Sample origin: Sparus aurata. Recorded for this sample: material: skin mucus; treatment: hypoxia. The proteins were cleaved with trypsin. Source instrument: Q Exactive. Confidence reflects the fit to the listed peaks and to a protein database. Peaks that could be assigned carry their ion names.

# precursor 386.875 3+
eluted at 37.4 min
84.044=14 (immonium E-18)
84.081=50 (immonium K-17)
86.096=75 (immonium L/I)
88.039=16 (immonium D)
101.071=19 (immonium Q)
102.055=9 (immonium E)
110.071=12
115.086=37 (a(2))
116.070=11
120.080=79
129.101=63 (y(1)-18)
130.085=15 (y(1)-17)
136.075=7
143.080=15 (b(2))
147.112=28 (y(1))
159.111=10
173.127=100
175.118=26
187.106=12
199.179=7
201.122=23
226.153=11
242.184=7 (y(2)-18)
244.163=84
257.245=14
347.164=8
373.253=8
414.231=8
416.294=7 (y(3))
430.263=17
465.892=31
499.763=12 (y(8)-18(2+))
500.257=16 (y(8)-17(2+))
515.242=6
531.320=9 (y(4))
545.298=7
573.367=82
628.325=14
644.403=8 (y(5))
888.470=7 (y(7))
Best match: AAQDELDRLK, firm
Chemical formula: C48H83N15O18
Theoretical neutral mass: 1157.6041 Da
From protein: Plectin b (LOC115567390, A0A671WSJ2)
Location: 2060-2069
Protein's organism: Sparus aurata
Order not fixed by the main ion series: D4-E5, R8-L9